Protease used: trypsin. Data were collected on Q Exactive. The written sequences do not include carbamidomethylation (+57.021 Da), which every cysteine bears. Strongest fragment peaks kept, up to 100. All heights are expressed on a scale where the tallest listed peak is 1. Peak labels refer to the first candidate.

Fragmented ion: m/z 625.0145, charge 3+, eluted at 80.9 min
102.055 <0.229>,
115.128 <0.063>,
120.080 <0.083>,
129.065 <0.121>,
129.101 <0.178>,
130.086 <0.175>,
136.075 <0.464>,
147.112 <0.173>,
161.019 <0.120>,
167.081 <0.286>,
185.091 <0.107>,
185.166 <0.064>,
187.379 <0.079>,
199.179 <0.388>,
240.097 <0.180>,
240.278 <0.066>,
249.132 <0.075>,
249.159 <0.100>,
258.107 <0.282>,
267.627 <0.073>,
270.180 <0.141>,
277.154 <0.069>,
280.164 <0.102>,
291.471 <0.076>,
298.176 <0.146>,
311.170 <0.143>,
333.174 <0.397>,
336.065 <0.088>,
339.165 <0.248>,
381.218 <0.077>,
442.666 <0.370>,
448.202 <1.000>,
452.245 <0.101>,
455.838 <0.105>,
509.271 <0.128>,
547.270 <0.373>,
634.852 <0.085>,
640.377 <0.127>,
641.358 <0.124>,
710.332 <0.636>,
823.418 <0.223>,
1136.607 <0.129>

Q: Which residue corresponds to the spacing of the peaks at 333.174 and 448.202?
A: The separation is 115.028, consistent with aspartate (D) at residue mass 115.027.

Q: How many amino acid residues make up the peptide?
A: The peptide is 17 residues long.

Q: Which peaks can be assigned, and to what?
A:
mz,ion
147.11,y1
333.17,y3
448.20,y4
547.27,y5
710.33,y6
823.42,y7
1136.61,y10
258.11,b2
129.10,y1-H2O
130.09,y1-NH3
240.10,b2-H2O
339.17,b3-H2O
452.25,b4-H2O
509.27,b5-H2O
102.06,a1
167.08,int PS-H2O
185.09,int PS
249.16,int IY-CO
270.18,int VLG
277.15,int IY
280.16,int LPS-H2O
298.18,int LPS
136.08,Y immonium

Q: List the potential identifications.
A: EQVLGLPSILIYVDGEK [0.99]